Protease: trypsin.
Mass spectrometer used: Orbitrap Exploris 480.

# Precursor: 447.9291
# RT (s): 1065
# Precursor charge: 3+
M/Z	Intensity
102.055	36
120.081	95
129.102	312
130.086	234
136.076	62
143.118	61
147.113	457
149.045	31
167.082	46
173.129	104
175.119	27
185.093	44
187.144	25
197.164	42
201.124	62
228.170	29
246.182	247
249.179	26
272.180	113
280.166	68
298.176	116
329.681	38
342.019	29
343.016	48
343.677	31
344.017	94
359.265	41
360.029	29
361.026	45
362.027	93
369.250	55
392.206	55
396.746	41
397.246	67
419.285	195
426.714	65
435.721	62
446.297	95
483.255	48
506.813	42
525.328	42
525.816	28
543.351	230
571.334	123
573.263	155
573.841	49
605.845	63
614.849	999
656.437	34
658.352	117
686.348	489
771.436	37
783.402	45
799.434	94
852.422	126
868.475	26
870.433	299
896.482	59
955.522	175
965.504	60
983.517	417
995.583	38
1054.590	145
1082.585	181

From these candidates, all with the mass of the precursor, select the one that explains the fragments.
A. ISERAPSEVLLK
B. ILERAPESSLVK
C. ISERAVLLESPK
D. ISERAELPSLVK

D, ISERAELPSLVK. Matched b and y ions stand at 9 for A, 7 for B, 5 for C and 16 for D.

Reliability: 0.99
Annotation: imm(E) = 102.055, y1-H2O = 129.102, y1-NH3 = 130.086, y1 = 147.113, internal-PS-H2O = 167.082, a2 = 173.129, internal-PS = 185.093, b2 = 201.124, y2-H2O = 228.170, y2 = 246.182, y5++ = 272.180, internal-LPS-H2O = 280.166, internal-LPS = 298.176, b6++ = 343.677, y3 = 359.265, internal-PSLV = 397.246, y4 = 446.297, b9-H2O++ = 483.255, y9++ = 506.813, y5 = 543.351, y10++ = 571.334, y11-H2O++ = 605.845, y11++ = 614.849, y6 = 656.437, a6 = 658.352, b6 = 686.348, a7 = 771.436, b7 = 799.434, b8 = 896.482, a9 = 955.522, b9-H2O = 965.504, b9 = 983.517, y9-NH3 = 995.583